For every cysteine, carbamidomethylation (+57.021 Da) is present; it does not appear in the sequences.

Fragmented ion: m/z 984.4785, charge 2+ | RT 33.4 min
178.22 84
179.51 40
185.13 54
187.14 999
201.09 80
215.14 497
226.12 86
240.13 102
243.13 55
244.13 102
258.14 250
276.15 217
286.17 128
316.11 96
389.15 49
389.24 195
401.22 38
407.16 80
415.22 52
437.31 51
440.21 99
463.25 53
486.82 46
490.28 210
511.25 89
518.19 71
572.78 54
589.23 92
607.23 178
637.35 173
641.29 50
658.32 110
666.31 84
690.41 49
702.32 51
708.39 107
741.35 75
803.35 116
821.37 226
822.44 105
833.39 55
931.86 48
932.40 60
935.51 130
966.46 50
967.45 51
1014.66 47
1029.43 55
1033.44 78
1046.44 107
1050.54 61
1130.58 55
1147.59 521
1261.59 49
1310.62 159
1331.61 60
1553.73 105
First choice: TIAEDKM(diox)PDLNAFTIEK
ID confidence: 90%
Modified residues: dioxidation on M7 | Elemental formula: C85H138N20O31S | Monoisotopic mass: 1966.9558 Da | Error: -6.8 ppm | Matched intensity: 73% | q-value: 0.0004 | Protein: Large ribosomal subunit protein uL11 (rplK, A5FIK2) | Residues: 107-123 | Measured neutral mass: 1966.942 Da
Annotated peaks: 276.15 y2; 389.24 y3; 490.28 y4; 637.35 y5; 708.39 y6; 822.44 y7; 935.51 y8; 1050.54 y9; 1147.59 y10; 1310.62 y11; 1553.73 y13; 215.14 b2; 286.17 b3; 415.22 b4; 821.37 b7; 1033.44 b9; 1331.61 b12; 666.31 b12^2+; 258.14 y2-H2O; 803.35 b7-H2O; 187.14 a2; 185.13 int(IA); 201.09 int(AE); 243.13 int(IE); 244.13 int(DK); 316.11 int(AED); 407.16 int(DKM(diox)); 440.21 int(PDLN); 511.25 int(PDLNA)

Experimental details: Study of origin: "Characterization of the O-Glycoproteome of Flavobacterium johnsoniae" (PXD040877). Organism of origin: Flavobacterium johnsoniae UW101. Conditions of this sample: strain: UW101; material: soluble fraction; extract: SDS-PAGE gel bands, trypsin digest. The protein sample was treated with trypsin for digestion. What were the spectra measured on? Orbitrap Fusion Lumos.